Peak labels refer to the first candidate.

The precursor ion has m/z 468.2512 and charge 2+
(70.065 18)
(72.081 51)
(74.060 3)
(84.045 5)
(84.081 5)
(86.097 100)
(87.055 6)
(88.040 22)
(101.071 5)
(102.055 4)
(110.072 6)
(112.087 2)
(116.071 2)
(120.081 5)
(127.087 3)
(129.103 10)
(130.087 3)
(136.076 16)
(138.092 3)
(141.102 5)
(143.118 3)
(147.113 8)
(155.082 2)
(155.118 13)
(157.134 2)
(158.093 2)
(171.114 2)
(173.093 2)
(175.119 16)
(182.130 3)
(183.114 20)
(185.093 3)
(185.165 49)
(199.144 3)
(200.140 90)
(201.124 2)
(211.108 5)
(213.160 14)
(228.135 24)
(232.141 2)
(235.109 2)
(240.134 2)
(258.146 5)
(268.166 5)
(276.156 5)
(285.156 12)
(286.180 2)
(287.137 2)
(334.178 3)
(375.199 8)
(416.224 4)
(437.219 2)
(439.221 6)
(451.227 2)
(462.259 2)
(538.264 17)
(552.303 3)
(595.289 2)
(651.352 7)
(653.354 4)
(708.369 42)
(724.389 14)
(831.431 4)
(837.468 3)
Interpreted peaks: 84.045 imm. E-H2O; 86.097 imm. L/I; 87.055 a1; 102.055 imm. E; 112.087 imm. R-NH3; 136.076 imm. Y; 143.118 LG-CO internal; 158.093 y1-NH3; 171.114 LG internal; 175.119 y1; 200.140 a2; 211.108 b2-NH3; 228.135 b2; 235.109 YA internal; 285.156 b3; 287.137 y2-NH3; 334.178 GLY internal; 375.199 y3; 538.264 y4; 651.352 y5; 708.369 y6
Peptide matches:
1. NLGLYAER, near certain, 99%
Molecular formula: C41H66N12O13
Monoisotopic mass: 934.4872 Da
Precursor mass error: +0.7 ppm
Bond coverage: 5 of 7
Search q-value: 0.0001
Residues the ladder does not order: N1-L2, A6-E7
Probably mixed in: VLATLYEK [z=2] - 147.113 y1; 213.160 b2; 276.156 y2; 439.221 y3; 552.303 y4; 653.354 y5; 724.389 y6

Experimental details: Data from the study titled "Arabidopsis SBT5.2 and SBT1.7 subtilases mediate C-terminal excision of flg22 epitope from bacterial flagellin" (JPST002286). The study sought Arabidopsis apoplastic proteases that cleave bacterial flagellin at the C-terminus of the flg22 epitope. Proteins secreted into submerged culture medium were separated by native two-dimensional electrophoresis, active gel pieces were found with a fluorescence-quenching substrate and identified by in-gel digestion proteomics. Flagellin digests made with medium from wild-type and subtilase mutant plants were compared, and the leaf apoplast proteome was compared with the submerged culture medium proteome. Recorded for this sample: organism: Arabidopsis thaliana; strain: Columbia; material: submerged culture medium; genotype: wild type; medium: B5 liquid medium with 1% sucrose; extract: Lys-C/trypsin digest. Proteins were cut into peptides with trypsin. Fragment spectra were generated by HCD and measured on Q Exactive.